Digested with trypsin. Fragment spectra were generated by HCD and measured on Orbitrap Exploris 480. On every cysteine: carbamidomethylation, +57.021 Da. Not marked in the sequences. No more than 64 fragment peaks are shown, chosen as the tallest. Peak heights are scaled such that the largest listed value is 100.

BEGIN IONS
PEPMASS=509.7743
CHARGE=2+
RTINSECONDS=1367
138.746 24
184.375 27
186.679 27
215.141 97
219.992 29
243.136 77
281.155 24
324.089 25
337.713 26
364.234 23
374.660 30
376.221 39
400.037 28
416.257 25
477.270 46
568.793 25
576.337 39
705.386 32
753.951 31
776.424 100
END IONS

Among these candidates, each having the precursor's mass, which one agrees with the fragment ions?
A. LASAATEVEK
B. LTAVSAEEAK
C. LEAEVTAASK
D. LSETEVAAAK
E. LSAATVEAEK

LEAEVTAASK, choice C.

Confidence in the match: 99%
Assigned peaks:
215.14 a2
243.14 b2
376.22 y4
477.27 y5
576.34 y6
705.39 y7
776.42 y8